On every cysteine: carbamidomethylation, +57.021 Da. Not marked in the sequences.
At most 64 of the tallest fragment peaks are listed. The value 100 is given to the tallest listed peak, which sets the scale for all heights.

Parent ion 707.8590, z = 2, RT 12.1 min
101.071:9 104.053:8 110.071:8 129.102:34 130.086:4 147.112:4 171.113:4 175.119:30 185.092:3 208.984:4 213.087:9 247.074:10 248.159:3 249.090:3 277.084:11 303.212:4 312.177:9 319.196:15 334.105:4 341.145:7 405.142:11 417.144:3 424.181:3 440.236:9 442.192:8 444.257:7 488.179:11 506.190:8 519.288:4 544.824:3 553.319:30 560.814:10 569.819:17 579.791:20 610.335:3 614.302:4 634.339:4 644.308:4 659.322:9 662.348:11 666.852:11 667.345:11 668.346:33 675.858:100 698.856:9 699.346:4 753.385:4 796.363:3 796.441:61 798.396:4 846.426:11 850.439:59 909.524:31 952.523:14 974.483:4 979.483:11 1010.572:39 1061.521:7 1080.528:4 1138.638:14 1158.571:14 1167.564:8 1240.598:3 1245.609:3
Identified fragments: {"y1 +R": 175.12, "y2 +H": 312.18, "y3 +Q": 440.24, "y4 +L": 553.32, "y5 +D": 668.35, "y6 +K": 796.44, "y7 +I": 909.52, "y8 +T": 1010.57, "y9 +Q": 1138.64, "y9++": 569.82, "y10++ +E": 634.34, "b2 +M[Oxidation]E": 277.08, "b3 +Q": 405.14, "b4 +T": 506.19, "b10": 1240.60, "y9-H2O++": 560.81, "b2-CH4SO": 213.09, "b3-CH4SO": 341.15, "b4-CH4SO": 442.19, "b4-H2O": 488.18, "b7-CH4SO": 798.40, "a2": 249.09, "precursor-CH4SO++": 675.86, "precursor-H2O++": 698.86, "precursor-NH3++": 699.35, "imm Q": 101.07, "imm M": 104.05, "imm H": 110.07}
Likeliest peptide: M[Oxidation]EQTIKDLQHR, probability 99%
Elemental formula: C58H99N19O20S
Matched intensity: 61%
Cleavages seen: 10 of 10

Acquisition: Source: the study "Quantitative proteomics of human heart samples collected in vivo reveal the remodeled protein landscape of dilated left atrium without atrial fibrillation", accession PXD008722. The sample material stems from Homo sapiens. Deep label-free proteomics of cardiac biopsies taken during mitral valve surgery from patients with mitral valve regurgitation and dilated left atrium but no atrial fibrillation, comparing right atrium, left atrium and left ventricle. These runs cover only right atrial biopsies from three individuals, each pre-fractionated into 12 high-pH fractions. Sample details: material: right atrium biopsy; clinical group: mitral valve regurgitation; fraction: 6. Digest: trypsin. Fragmentation was carried out by HCD, with Q Exactive as the instrument.